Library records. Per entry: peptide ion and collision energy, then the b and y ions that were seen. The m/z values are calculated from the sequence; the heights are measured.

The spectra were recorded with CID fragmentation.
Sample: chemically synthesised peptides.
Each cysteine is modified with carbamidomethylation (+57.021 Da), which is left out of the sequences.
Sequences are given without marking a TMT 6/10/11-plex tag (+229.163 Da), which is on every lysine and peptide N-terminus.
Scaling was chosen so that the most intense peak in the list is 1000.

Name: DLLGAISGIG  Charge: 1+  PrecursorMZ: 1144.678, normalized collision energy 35
* 345.197/70 [b1]
* 458.281/140 [b2]
* 571.365/270 [b3]
* 628.387/350 [b4]
* 699.424/900 [b5]
* 800.488/10 [y9]
* 812.508/780 [b6]
* 899.540/420 [b7]
* 956.561/560 [b8]
* 1069.646/1000 [b9]

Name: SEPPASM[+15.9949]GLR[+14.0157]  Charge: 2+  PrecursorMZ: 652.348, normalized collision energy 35
* 189.135/30 [y1]
* 317.202/100 [b1]
* 359.240/30 [y3]
* 429.729/40 [y8 2+]
* 446.245/1000 [b2]
* 543.298/40 [b3]
* 593.308/60 [y5]
* 640.350/20 [b4]
* 664.345/10 [y6]
* 711.387/100 [b5]
* 761.397/30 [y7]
* 798.419/50 [b6]
* 858.450/750 [y8]
* 945.455/30 [b7]
* 987.493/60 [y9]
* 1002.476/60 [b8]
* 1115.560/110 [b9]

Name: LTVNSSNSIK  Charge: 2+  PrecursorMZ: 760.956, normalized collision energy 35
* 343.254/550 [b1]
* 376.276/900 [y1]
* 444.302/610 [b2]
* 489.360/240 [y2]
* 543.370/420 [b3]
* 576.392/330 [y3]
* 657.413/490 [b4]
* 690.435/270 [y4]
* 744.445/280 [b5]
* 777.467/330 [y5]
* 831.477/170 [b6]
* 864.499/530 [y6]
* 945.520/260 [b7]
* 978.542/1000 [y7]
* 1032.552/370 [b8]
* 1077.610/490 [y8]
* 1145.636/370 [b9]
* 1178.658/900 [y9]

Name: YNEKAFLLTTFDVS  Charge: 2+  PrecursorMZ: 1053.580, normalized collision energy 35
* 636.319/30 [b3]
* 662.887/190 [b7 2+]
* 719.429/250 [b8 2+]
* 769.953/190 [b9 2+]
* 820.477/110 [b10 2+]
* 894.011/240 [b11 2+]
* 895.477/10 [y8]
* 951.524/1000 [b12 2+]
* 993.577/60 [b4]
* 1001.059/640 [b13 2+]
* 1064.614/20 [b5]
* 1211.682/50 [b6]
* 1324.767/70 [b7]
* 1437.851/60 [b8]
* 1470.841/20 [y11]
* 1538.898/20 [b9]

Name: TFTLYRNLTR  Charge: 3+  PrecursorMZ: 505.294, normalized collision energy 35
* 175.119/254 [y1]
* 276.167/85 [y2]
* 330.201/34 [y5 2+]
* 331.218/51 [b1]
* 389.251/119 [y3]
* 411.733/51 [y6 2+]
* 468.275/68 [y7 2+]
* 478.286/169 [b2]
* 563.316/203 [b7 2+]
* 579.334/356 [b3]
* 592.333/102 [y9 2+]
* 619.858/424 [b8 2+]
* 659.395/34 [y5]
* 670.382/1000 [b9 2+]
* 692.418/424 [b4]
* 855.481/102 [b5]